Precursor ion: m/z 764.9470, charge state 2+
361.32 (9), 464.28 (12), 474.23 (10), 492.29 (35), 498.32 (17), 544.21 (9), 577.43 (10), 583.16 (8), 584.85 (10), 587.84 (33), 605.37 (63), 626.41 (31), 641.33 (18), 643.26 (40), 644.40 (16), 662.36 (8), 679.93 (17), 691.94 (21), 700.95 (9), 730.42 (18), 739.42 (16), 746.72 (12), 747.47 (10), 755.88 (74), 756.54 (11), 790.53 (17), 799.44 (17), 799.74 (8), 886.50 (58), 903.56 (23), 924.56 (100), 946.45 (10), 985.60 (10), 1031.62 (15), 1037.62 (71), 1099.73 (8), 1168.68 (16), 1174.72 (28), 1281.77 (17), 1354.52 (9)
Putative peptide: VAALHLGQLGAHLTK (99%)
Modifications: none | Molecular formula: C69H117N21O18 | Error: -5.9 ppm | Backbone bonds with an ion: 11 of 14 | Residues whose order the peaks leave open: V1-A2, A3-L4, G10-A11
What each peak is:
* 361.32 = y3
* 498.32 = y4
* 626.41 = y6
* 739.42 = y7
* 924.56 = y9
* 1037.62 = y10
* 1174.72 = y11
* 587.84 = y11^2
* 679.93 = y13^2
* 492.29 = b5
* 605.37 = b6
* 662.36 = b7
* 790.53 = b8
* 903.56 = b9
* 1031.62 = b11
* 1168.68 = b12
* 584.85 = b12^2
* 1281.77 = b13
* 691.94 = b14^2
* 474.23 = b5-H2O
* 886.50 = b9-NH3
* 464.28 = a5
* 577.43 = a6
* 755.88 = parent-H2O^2

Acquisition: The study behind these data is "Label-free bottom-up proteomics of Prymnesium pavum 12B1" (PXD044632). Derived from Prymnesium parvum. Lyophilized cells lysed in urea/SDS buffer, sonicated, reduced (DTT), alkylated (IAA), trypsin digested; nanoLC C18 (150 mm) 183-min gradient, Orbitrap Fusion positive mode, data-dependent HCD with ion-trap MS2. Protease used: trypsin. Data were collected with CID fragmentation on Orbitrap Fusion. Fragments were measured at unit resolution, so match them within 0.5 m/z.